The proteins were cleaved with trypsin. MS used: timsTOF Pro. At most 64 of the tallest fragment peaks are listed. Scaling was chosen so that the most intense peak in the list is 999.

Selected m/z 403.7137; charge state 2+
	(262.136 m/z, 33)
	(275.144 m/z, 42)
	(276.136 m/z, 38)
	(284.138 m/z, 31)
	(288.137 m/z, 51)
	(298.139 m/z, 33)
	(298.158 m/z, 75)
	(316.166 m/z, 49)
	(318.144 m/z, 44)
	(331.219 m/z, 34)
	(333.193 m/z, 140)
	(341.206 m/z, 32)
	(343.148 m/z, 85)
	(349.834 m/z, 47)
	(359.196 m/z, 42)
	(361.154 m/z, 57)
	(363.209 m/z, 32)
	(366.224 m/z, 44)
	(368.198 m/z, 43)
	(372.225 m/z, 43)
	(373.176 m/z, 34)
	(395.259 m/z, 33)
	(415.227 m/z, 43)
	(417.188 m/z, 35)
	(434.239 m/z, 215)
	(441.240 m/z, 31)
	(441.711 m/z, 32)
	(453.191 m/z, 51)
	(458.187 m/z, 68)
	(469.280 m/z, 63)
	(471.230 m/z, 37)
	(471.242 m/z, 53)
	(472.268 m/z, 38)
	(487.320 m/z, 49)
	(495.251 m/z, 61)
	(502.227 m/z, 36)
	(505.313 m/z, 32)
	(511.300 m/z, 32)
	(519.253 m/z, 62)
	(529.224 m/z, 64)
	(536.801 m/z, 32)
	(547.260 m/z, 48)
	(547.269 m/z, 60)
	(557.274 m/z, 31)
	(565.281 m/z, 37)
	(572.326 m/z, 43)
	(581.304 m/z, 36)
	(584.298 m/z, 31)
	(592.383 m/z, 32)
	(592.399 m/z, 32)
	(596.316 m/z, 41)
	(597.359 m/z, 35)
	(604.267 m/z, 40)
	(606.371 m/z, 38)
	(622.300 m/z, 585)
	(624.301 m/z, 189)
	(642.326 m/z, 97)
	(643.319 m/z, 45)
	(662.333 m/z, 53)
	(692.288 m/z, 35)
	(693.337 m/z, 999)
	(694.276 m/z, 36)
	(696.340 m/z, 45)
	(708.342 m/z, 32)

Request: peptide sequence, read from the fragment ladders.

At charge 2+, a precursor m/z of 403.7137 gives a neutral mass of 805.413 Da.

y ladder from the C-terminus, baseline water + proton = 19.018:
y2 333.193: +314.175 = a mass that would fit K + W
y3 434.239: +101.046 = T
y4 565.281: +131.042 = M
y5 622.300: +57.019 = G
y6 693.337: +71.037 = A
From the last y ion to the intact peptide (MH+): 113.08 = L/I

Result: LAGMT<gap 314.175>, incomplete where a mass is shown. L = Leu or Ile.

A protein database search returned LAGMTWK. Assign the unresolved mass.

314.175 = WK (calculated 314.174)
Calculated mass 805.416 Da; observed 805.413 Da.

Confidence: secure, 99%
Assigned peaks: 316.17 y(2)-NH3 | 333.19 y(2) | 361.15 internal AGMT | 434.24 y(3) | 547.27 y(4)-H2O | 565.28 y(4) | 622.30 y(5) | 693.34 y(6)